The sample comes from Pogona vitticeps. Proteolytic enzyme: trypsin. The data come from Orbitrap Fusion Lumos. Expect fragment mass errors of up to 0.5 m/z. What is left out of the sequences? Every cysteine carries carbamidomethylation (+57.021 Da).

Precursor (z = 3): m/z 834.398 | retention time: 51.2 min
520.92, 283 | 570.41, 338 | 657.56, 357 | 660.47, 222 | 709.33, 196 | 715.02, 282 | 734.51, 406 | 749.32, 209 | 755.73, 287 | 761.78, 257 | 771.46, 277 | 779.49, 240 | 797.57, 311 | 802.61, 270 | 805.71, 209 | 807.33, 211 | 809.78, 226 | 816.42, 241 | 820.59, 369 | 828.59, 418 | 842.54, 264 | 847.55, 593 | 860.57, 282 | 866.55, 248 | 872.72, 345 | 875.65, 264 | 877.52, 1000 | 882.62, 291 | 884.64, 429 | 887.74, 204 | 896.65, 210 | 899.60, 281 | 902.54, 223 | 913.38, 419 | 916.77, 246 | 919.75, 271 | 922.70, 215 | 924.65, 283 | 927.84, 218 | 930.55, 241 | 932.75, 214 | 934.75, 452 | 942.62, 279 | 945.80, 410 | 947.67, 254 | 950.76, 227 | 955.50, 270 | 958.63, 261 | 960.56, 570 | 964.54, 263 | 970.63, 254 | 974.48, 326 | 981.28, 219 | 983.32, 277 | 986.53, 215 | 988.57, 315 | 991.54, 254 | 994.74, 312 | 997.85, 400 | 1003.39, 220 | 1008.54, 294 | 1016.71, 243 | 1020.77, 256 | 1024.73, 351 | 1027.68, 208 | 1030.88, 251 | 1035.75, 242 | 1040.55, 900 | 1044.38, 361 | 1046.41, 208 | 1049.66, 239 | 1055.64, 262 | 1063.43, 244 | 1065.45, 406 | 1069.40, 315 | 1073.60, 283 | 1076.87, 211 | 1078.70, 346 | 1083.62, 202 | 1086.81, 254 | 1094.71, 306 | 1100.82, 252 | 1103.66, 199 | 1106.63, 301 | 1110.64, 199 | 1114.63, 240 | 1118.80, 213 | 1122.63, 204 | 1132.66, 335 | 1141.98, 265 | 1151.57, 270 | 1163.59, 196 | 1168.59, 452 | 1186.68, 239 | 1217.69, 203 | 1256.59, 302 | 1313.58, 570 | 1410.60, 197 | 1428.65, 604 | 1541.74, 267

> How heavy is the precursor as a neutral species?
Applying (m/z − 1.00728) × 3 yields 2500.172 Da.

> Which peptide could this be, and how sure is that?
SMQCKVILLDGSEYGCEVEKR [99%]

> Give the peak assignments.
  520.92 y8^2
  657.56 y11^2
  660.47 y5
  715.02 y12^2
  734.51 b6
  771.46 y13^2
  820.59 y6
  847.55 b7
  877.52 y7
  884.64 y15^2
  960.56 b8
  1035.75 b18^2
  1040.55 y8
  1055.64 b9-18
  1073.60 b9
  1151.57 y9-18
  1256.59 y10
  1313.58 y11
  1428.65 y12
  1541.74 y13